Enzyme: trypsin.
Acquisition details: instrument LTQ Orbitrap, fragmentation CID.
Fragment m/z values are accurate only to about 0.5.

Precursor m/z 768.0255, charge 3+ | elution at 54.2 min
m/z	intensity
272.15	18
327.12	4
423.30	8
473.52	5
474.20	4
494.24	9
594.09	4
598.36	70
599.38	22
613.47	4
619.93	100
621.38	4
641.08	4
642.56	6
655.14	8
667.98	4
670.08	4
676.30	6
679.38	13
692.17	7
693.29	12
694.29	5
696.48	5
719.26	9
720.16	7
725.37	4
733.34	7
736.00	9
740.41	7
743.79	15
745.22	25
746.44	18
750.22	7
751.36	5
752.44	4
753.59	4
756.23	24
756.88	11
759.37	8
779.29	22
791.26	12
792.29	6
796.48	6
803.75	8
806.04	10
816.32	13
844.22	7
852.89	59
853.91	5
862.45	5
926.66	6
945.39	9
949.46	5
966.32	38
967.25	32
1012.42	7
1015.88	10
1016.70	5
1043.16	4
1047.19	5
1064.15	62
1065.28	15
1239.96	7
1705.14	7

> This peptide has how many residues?
The peptide is 20 residues long.

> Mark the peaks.
y2 (272.15) | y5 (598.36) | y6 (745.22) | y7 (816.32) | y8 (945.39) | y11++ (619.93) | y12++ (676.30) | y13++ (756.23) | y14++ (806.04) | y15++ (862.45) | y16++ (926.66) | b6 (692.17) | b7 (791.26) | b12++ (679.38) | b13++ (743.79) | b14++ (779.29) | b15++ (852.89) | b19++ (1064.15) | b6-H3PO4 (594.09) | b7-H3PO4 (693.29) | b9-H3PO4 (966.32) | b15-H3PO4++ (803.75) | b17-H2O++ (949.46) | b18++ or b19-H3PO4++ (1015.88) | y5 M+1 (599.38) | b7-H3PO4 M+1 (694.29) | b7 M+1 (792.29)

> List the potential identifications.
  S(ph)PGEQLVC(cam)LPPVEAFPNDPR - confident, 99%